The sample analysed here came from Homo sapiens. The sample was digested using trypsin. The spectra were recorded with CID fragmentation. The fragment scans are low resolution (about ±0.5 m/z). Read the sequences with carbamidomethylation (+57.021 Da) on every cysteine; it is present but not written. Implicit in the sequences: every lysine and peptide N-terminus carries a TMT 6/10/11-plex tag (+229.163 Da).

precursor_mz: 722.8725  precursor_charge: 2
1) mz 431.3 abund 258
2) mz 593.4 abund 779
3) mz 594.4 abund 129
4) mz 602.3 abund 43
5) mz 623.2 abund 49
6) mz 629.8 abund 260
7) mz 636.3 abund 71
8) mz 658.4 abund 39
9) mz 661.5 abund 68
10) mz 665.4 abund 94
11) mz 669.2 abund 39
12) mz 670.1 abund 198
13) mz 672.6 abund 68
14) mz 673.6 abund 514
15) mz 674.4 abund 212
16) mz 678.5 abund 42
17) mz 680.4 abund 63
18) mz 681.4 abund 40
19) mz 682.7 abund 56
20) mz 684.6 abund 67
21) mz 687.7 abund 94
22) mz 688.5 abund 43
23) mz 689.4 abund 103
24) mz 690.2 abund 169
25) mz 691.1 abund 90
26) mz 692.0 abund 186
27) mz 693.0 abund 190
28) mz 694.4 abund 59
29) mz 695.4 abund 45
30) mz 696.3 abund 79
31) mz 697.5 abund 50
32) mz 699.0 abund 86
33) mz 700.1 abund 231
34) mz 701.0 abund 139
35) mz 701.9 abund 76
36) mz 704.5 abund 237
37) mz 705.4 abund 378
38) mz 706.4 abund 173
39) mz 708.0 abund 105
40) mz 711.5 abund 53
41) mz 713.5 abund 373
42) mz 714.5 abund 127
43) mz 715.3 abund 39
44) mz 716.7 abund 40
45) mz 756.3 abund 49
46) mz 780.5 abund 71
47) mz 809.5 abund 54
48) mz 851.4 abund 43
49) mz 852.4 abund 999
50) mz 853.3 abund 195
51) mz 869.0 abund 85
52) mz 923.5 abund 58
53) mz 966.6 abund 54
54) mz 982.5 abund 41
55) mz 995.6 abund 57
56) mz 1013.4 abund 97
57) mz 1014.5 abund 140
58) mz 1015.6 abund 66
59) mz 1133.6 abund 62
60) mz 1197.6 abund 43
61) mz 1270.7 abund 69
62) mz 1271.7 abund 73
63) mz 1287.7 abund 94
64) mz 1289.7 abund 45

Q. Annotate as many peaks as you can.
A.
593.4,y5+
809.5,y7+
995.6,y9+
636.3,b4+
852.4,b6+
923.5,b7+
1133.6,b9+
1270.7,b10+
713.5,precursor-H2O++
594.4,y5+ 13C
853.3,b6+ 13C

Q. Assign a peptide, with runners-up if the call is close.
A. GYGETDAPIHR, confident

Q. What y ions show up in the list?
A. y5, y7 and y9.

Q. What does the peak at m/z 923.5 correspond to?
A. You are looking at b7+ at m/z 923.5, which corresponds to the first 7 residues (GYGETDA), charge 1+.